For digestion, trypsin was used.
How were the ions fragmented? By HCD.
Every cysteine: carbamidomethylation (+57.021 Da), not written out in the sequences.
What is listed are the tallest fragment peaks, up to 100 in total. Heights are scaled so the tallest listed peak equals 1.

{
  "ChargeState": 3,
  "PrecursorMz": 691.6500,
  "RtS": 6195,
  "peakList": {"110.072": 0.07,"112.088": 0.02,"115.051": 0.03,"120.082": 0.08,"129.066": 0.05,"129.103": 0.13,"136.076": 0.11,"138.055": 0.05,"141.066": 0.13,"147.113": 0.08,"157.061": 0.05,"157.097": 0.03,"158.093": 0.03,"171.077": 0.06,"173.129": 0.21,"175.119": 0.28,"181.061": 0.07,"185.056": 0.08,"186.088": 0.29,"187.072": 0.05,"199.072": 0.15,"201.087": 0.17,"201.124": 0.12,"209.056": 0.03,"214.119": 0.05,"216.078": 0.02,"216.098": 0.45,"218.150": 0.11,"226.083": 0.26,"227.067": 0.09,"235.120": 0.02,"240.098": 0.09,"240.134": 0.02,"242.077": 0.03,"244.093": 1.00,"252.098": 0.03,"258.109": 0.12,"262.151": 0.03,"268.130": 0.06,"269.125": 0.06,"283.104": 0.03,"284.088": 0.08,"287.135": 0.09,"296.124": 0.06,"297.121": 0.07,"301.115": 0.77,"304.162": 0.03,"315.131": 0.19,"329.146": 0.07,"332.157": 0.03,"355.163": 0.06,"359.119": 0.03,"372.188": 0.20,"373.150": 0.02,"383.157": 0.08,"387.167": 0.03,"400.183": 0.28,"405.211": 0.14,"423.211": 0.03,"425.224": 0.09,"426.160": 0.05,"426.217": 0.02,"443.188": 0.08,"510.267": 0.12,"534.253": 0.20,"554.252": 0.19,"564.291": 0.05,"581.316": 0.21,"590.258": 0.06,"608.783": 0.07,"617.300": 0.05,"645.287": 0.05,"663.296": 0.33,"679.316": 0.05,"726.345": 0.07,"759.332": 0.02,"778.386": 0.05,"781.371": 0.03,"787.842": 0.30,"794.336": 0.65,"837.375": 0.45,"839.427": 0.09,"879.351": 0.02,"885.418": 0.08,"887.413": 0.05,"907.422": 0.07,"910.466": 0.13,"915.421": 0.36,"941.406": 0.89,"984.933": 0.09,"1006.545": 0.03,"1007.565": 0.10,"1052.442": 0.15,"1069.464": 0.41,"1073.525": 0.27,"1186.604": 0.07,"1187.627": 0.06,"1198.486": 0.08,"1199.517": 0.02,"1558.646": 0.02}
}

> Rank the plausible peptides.
NEGVVGGEDYEEVDRYSR
Confidence in the match: 0.90
Other possibilities: none in contention

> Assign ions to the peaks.
112.088 -> imm. R-17, 115.051 -> internal GG, 129.103 -> internal GV-28, 136.076 -> imm. Y, 157.097 -> internal GV, 158.093 -> y1-17, 175.119 -> y1, 187.072 -> internal EG, 214.119 -> internal VGG, 216.098 -> a2, 226.083 -> b2-18, 227.067 -> b2-17, 244.093 -> b2, 262.151 -> y2, 283.104 -> b3-18, 284.088 -> b3-17, 301.115 -> b3, 359.119 -> internal GGED, 372.188 -> a4, 383.157 -> b4-17, 400.183 -> b4, 564.291 -> y4-17, 581.316 -> y4, 608.783 -> y9^2, 679.316 -> y5-17, 759.332 -> y12^2, 778.386 -> y6-17, 787.842 -> y13^2, 837.375 -> y14^2, 907.422 -> y7-17, 915.421 -> y16^2

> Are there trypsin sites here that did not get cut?
Yes, 1: after R15.

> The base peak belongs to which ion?
m/z 244.093, ion b2, the first 2 residues (NE), charge 1+.

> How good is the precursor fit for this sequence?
+9.6 ppm, based on a calculated m/z of 691.6434.